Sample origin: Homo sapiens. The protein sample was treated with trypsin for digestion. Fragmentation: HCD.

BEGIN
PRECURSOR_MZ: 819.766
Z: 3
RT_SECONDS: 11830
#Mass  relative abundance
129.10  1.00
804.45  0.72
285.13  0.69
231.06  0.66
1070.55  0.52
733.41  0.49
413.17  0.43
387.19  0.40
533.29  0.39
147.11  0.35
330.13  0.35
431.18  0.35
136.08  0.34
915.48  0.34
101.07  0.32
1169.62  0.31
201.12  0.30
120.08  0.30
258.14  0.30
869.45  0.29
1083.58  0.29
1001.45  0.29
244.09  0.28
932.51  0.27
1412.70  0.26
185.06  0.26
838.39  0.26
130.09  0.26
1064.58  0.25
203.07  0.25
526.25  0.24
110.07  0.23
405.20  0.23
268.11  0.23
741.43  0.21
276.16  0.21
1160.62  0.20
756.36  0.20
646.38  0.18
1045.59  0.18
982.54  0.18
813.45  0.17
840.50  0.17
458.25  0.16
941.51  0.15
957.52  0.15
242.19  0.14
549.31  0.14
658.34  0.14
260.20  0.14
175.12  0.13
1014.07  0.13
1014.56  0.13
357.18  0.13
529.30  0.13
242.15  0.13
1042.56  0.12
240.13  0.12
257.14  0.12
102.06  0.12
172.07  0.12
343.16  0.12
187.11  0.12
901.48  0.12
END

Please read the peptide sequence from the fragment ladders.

The uncharged mass of the precursor at m/z 819.766 (3+) is 2456.276 Da.

y series | from C-terminus | start H2O + H+ (19.018):
y1 147.11: +128.09 = K
y2 276.16: +129.05 = E
y3 405.20: +129.04 = E
y4 533.29: +128.09 = K
y5 646.38: +113.09 = L/I
y6 733.41: +87.03 = S
y7 804.45: +71.04 = A
y8 932.51: +128.06 = Q
y9 1045.59: +113.08 = L/I
y10 1160.62: +115.03 = D
From the last y ion to the whole peptide (MH+): 1296.66 = a gap that this step does not resolve

b series, N-terminal end first, starting from the mass of a proton (1.007):
b2 231.06: +230.05 = a gap consistent with D + D
b3 330.13: +99.07 = V
b4 431.18: +101.05 = T
b? 813.45: +382.27 = a gap that this step does not resolve
b? 941.51: +128.06 = Q
b? 1070.55: +129.04 = E
b? 1169.62: +99.07 = V
b? 1412.70: +243.08 = maybe D + Q, or E + N; order not shown

From b 1169.62, y 1160.62 and the neutral mass: 128.05 = Q

So far the sequence reads <230.05>VT<382.27>QEVQDLQASLKEEK, with masses in place of the unread parts. Mass does not tell L from I, so L stands for either.

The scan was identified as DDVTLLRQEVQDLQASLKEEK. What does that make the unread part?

DD accounts for the 230.05 gap (calc. 230.054).
LLR accounts for the 382.27 gap (calc. 382.269).
Calculated mass 2456.276 Da; observed 2456.276 Da.

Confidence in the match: 99%
Identified fragments: 101.07 imm. Q, 102.06 imm. E, 129.10 y1-H2O+, 130.09 y1-NH3+, 147.11 y1+, 201.12 int VT, 203.07 a2+, 231.06 b2+, 242.15 int LQ, 242.19 int LK, 244.09 int QD, 258.14 y2-H2O+, 276.16 y2+, 330.13 b3+, 343.16 int VQD, 357.18 int QEV, 387.19 y3-H2O+, 405.20 y3+, 413.17 b4-H2O+, 431.18 b4+, 526.25 b5-H2O+, 533.29 y4+, 646.38 y5+, 733.41 y6+, 804.45 y7+, 813.45 b7+, 915.48 y8-NH3+, 932.51 y8+, 941.51 b8+, 957.52 y16++, 1014.07 y17++, 1045.59 y9+, 1064.58 y18++, 1070.55 b9+, 1160.62 y10+, 1169.62 b10+, 1412.70 b12+